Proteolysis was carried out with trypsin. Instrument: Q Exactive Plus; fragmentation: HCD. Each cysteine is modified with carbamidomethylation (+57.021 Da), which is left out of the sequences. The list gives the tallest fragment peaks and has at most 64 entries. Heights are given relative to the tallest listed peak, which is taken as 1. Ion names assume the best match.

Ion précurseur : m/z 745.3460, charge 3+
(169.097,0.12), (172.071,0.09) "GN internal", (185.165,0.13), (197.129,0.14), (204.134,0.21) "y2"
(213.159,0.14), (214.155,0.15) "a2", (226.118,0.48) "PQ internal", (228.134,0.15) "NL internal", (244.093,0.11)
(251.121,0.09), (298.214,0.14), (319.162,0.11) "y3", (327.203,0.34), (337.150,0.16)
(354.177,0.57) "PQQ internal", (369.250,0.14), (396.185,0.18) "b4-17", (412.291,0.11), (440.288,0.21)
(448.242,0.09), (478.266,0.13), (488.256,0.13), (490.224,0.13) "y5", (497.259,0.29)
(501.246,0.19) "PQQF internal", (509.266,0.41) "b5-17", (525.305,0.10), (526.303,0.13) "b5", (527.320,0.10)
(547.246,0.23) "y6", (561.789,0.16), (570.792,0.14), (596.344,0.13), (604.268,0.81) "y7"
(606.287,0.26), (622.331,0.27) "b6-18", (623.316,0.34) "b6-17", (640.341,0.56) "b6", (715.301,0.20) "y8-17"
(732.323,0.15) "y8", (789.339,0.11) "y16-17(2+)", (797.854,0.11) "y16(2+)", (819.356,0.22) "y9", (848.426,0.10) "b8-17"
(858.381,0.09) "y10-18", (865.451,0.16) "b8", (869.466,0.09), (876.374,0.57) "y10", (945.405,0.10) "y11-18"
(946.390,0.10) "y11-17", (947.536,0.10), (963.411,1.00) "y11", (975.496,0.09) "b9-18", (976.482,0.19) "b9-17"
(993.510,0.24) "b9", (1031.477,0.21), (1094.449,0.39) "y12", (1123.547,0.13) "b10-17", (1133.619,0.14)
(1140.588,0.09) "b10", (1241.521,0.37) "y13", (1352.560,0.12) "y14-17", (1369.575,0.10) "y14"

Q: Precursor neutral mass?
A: The value is 2233.016 Da, the product of (m/z − 1.00728) and 3.

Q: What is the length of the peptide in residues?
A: Residue count: 22.

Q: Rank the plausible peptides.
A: QLGNLNPQQFMSGSQGGGNDGK
Conf.: 0.99

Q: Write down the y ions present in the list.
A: y2, y3, y5, y6, y7, y8, y9, y10, y11, y12, y13, y14 and y16.

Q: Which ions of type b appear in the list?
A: b5, b6, b8, b9 and b10.

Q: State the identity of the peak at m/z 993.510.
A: m/z 993.510, ion b9, the first 9 residues (QLGNLNPQQ), charge 1+.

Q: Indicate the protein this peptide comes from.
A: Protein TraB (traB, P41067), residues 454 to 475.